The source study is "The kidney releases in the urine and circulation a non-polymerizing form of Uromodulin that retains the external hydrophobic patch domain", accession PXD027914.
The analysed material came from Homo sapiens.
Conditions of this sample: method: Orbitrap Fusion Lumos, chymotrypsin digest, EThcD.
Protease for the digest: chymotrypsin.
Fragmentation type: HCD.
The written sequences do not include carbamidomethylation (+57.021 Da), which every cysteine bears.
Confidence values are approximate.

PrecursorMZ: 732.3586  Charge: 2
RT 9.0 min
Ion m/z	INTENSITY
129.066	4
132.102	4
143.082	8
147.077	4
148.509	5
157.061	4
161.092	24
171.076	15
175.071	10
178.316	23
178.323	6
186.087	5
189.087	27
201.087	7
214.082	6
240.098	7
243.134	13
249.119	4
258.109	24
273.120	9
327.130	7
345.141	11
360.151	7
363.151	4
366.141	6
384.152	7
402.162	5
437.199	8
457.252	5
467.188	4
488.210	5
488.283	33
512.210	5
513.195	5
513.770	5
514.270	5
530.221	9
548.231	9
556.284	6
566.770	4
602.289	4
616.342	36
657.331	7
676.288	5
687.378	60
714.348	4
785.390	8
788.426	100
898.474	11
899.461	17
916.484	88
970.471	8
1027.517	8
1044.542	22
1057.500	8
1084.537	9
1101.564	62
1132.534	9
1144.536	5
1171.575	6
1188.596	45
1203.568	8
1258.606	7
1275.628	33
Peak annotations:
- 132.102: y1
- 488.283: y4
- 616.342: y5
- 687.378: y6
- 788.426: y7
- 916.484: y8
- 1044.542: y9
- 1101.564: y10
- 1188.596: y11
- 1275.628: y12
- 189.087: b2
- 363.151: b4
- 548.231: b6
- 676.288: b7
- 1132.534: b11
- 566.770: b11++
- 1203.568: b12
- 602.289: b12++
- 243.134: y2-H2O
- 898.474: y8-H2O
- 899.461: y8-NH3
- 1027.517: y9-NH3
- 513.770: y9-H2O++
- 1084.537: y10-NH3
- 1171.575: y11-NH3
- 1258.606: y12-NH3
- 171.076: b2-H2O
- 258.109: b3-H2O
- 345.141: b4-H2O
- 402.162: b5-H2O
- 530.221: b6-H2O
- 161.092: a2
- 147.077: int. SS-CO
- 157.061: int. SS-H2O
- 175.071: int. SS
- 186.087: int. GQ
- 201.087: int. AE
- 273.120: int. SGQ
- 360.151: int. SSGQ
- 457.252: int. TAQR
- 514.270: y9-H2O++ iso1
Best hit: TSSSGQQTAQRAEL
ID confidence: very strong, 99%
Formula: C57H98N20O25; Calculated monoisotopic mass: 1462.7012 Da; Precursor mass error: +1.0 ppm; Bonds covered: 12 of 13; Species: Homo sapiens